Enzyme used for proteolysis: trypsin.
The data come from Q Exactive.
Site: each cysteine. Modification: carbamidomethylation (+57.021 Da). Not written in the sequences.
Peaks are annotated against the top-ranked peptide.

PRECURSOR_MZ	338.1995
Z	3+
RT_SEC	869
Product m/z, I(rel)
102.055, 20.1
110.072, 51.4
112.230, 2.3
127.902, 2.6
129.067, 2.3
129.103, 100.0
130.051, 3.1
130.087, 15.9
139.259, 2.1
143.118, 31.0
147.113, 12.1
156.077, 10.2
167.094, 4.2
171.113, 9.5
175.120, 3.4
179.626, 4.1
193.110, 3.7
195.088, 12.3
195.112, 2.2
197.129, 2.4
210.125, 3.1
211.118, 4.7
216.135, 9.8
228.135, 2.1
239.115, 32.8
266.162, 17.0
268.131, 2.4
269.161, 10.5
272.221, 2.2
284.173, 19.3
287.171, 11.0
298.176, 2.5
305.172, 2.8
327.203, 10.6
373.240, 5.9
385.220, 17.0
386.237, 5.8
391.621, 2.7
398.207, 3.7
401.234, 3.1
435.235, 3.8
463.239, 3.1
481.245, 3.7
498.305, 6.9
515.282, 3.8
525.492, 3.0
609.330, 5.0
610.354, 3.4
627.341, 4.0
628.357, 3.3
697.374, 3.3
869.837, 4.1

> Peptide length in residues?
It has 9 residues.

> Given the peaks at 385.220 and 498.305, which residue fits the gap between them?
The gap equals 113.085 and corresponds to leucine or isoleucine (L/I), which has a residue mass of 113.084.

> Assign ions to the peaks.
147.113 y1 | 284.173 y2 | 385.220 y3 | 193.110 y3(2+) | 498.305 y4 | 627.341 y5 | 216.135 b2 | 287.171 b3 | 386.237 b4 | 515.282 b5 | 628.357 b6 | 129.103 y1-H2O | 130.087 y1-NH3 | 266.162 y2-H2O | 609.330 y5-H2O | 305.172 y5-H2O(2+) | 269.161 b3-H2O | 610.354 b6-H2O | 102.055 imm(E) | 110.072 imm(H)

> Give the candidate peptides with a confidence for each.
1. SKAVELTHK [99%]

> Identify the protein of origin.
AMP-binding enzyme (FUT82_16200, A0A0B7GZZ9, Treponema phagedenis), residues 172 to 180.

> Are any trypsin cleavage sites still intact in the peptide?
The sequence shows 1: after K2.